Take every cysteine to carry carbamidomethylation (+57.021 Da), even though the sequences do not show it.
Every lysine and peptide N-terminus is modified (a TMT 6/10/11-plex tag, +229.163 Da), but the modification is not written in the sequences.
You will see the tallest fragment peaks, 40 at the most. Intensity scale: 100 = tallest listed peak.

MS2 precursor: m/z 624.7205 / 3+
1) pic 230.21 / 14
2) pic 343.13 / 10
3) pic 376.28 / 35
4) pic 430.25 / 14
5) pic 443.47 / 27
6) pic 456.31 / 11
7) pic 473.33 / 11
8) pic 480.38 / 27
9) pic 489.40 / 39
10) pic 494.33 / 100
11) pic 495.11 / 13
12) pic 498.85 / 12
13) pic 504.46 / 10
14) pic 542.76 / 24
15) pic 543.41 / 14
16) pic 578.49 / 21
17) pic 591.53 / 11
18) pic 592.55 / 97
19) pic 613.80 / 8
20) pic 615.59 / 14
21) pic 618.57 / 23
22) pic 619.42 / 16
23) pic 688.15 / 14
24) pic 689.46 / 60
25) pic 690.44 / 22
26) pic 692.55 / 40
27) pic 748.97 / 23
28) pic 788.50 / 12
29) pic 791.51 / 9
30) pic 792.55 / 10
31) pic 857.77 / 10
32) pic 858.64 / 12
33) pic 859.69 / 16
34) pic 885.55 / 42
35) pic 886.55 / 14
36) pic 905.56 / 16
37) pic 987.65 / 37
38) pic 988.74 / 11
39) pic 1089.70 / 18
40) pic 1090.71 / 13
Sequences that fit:
  RNVIFQPVAELK (confidence 99%)
Modifications: only the fixed ones | Calculated monoisotopic mass: 1871.1398 Da | Share of listed intensity explained: 68% | Source protein: ATP-dependent 6-phosphofructokinase, platelet type (PFKP, Q01813) | Position in protein: 725-736 | Observed mass: 1871.140 Da | Stretches of unproven order: R1-F5
Fragment matches: {"y1": 376.28, "y2": 489.40, "y3": 618.57, "y4": 689.46, "y5": 788.50, "y6": 885.55, "y6 2+": 443.47, "b5": 859.69, "b5 2+": 430.25, "b6": 987.65, "b6 2+": 494.33, "b7 2+": 542.76, "b8 2+": 592.55, "b10 2+": 692.55, "b11 2+": 748.97, "y4 isotope": 690.44, "y6 isotope": 886.55, "b6 isotope": 988.74}

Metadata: Sample source (organism): Homo sapiens. Protease: trypsin. Acquisition: CID on Orbitrap Fusion. Expect fragment mass errors of up to 0.5 m/z.